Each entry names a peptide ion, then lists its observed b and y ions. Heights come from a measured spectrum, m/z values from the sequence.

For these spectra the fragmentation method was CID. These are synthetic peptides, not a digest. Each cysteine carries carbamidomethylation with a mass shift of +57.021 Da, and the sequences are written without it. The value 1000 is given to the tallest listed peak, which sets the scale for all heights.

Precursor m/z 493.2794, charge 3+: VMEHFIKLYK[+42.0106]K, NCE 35
{231.116, 50} "b2", {249.112, 10} "b4++", {297.186, 20} "y4++", {317.218, 20} "y2", {361.234, 40} "y5++", {417.776, 10} "y6++"
{443.236, 10} "b7++", {480.282, 70} "y3", {559.840, 200} "y8++", {593.366, 90} "y4", {624.361, 1000} "y9++", {644.286, 20} "b5"
{666.363, 10} "b10++", {689.881, 820} "y10++", {721.461, 30} "y5", {757.370, 60} "b6", {834.545, 20} "y6", {981.613, 20} "y7"

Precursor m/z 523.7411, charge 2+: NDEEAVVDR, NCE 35
{175.119, 106} "y1", {230.077, 319} "b2", {290.146, 298} "y2", {359.120, 277} "b3", {389.214, 787} "y3", {409.206, 64} "y7++"
{466.720, 319} "y8++", {488.162, 1000} "b4", {559.199, 873} "b5", {658.268, 404} "b6", {688.362, 638} "y6", {757.336, 170} "b7"
{817.405, 575} "y7", {872.363, 64} "b8", {932.432, 43} "y8"

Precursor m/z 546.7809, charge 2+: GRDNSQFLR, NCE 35
{175.119, 543} "y1", {214.130, 185} "b2", {288.203, 222} "y2", {325.685, 25} "y5++", {329.157, 568} "b3", {403.183, 99} "b7++"
{435.271, 432} "y3", {440.220, 25} "y7++", {443.200, 235} "b4", {459.725, 49} "b8++", {518.270, 185} "y8++", {530.232, 864} "b5"
{563.330, 222} "y4", {650.362, 395} "y5", {658.290, 469} "b6", {764.405, 1000} "y6", {805.359, 691} "b7", {879.432, 889} "y7"
{918.443, 852} "b8"

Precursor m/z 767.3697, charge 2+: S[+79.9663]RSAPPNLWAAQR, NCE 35
{303.178, 20} "y2", {324.107, 90} "b2", {338.644, 30} "b6++", {372.711, 10} "y6++", {374.215, 80} "y3", {411.139, 50} "b3"
{445.252, 90} "y4", {452.208, 60} "b8++", {478.259, 60} "y8++", {482.176, 430} "b4", {526.785, 80} "y9++", {562.304, 20} "y10++"
{579.229, 90} "b5", {580.766, 50} "b10++", {616.285, 30} "b11++", {631.331, 150} "y5", {680.314, 30} "b12++", {683.871, 990} "y12++"
{744.415, 140} "y6", {790.324, 30} "b7", {858.458, 20} "y7", {903.408, 100} "b8", {955.511, 40} "y8", {1052.564, 1000} "y9"
{1089.488, 120} "b9", {1123.601, 80} "y10", {1160.525, 70} "b10", {1210.633, 130} "y11", {1231.562, 10} "b11", {1359.620, 80} "b12"

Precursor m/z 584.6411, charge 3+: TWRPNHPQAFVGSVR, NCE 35
{361.219, 20} "y3", {396.699, 60} "b6++", {418.241, 140} "y4", {432.240, 10} "y8++", {444.235, 60} "b3", {445.225, 40} "b7++"
{480.767, 830} "y9++", {509.254, 130} "b8++", {517.309, 120} "y5", {544.773, 80} "b9++", {549.296, 20} "y10++", {618.307, 80} "b10++"
{655.331, 100} "b5", {664.378, 210} "y6", {667.841, 70} "b11++", {696.352, 20} "b12++", {732.895, 40} "y13++", {735.415, 490} "y7"
{739.868, 30} "b13++", {789.402, 20} "b14++", {792.390, 1000} "b6", {863.473, 90} "y8", {960.526, 80} "y9"

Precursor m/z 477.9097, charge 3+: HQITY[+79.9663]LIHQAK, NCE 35
{147.113, 60} "y1", {218.150, 70} "y2", {240.632, 20} "b4++", {242.137, 240} "y4++", {266.125, 340} "b2", {298.679, 110} "y5++"
{346.208, 200} "y3", {355.221, 110} "y6++", {362.147, 30} "b5++", {379.209, 120} "b3", {418.689, 50} "b6++", {483.267, 430} "y4"
{527.260, 250} "y8++", {543.760, 250} "b8++", {583.802, 1000} "y9++", {596.352, 310} "y5", {607.790, 470} "b9++", {643.308, 640} "b10++"
{647.831, 400} "y10++", {709.436, 100} "y6", {723.286, 350} "b5", {836.370, 370} "b6", {949.454, 210} "b7", {952.465, 70} "y7"
{1053.513, 70} "y8", {1086.513, 20} "b8"

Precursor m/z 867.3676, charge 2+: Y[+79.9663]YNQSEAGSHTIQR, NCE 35
{303.178, 210} "y2", {399.714, 60} "y7++", {407.100, 170} "b2", {416.262, 280} "y3", {435.233, 10} "y8++", {499.754, 90} "y9++"
{517.309, 460} "y4", {521.143, 140} "b3", {543.270, 20} "y10++", {607.300, 130} "y11++", {649.202, 320} "b4", {654.368, 490} "y5"
{659.740, 140} "b11++", {664.321, 530} "y12++", {716.282, 20} "b12++", {736.234, 170} "b5", {741.400, 310} "y6", {745.853, 100} "y13++"
{780.312, 160} "b13++", {798.422, 1000} "y7", {869.459, 20} "y8", {936.313, 140} "b7", {993.335, 30} "b8", {998.501, 430} "y9"
{1080.367, 40} "b9", {1085.533, 940} "y10", {1213.592, 170} "y11", {1217.426, 240} "b10", {1318.474, 150} "b11", {1327.635, 50} "y12"
{1431.558, 150} "b12", {1559.616, 230} "b13"

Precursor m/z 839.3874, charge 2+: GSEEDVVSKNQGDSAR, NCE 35
{333.188, 210} "y3", {403.146, 20} "b4", {448.215, 20} "y4", {481.736, 70} "y9++", {505.237, 80} "y5", {518.173, 50} "b5"
{531.270, 20} "y10++", {580.805, 190} "y11++", {587.273, 10} "b11++", {615.784, 20} "b12++", {617.241, 130} "b6", {633.295, 110} "y6"
{638.318, 110} "y12++", {702.839, 110} "y13++", {716.310, 80} "b7", {747.338, 490} "y7", {767.361, 60} "y14++", {803.342, 50} "b8"
{810.877, 10} "y15++", {875.433, 220} "y8", {931.437, 20} "b9", {962.465, 1000} "y9", {1045.480, 50} "b10", {1061.533, 560} "y10"
{1160.602, 110} "y11", {1173.538, 30} "b11", {1275.629, 60} "y12", {1345.587, 180} "b13", {1404.671, 10} "y13", {1503.656, 10} "b15"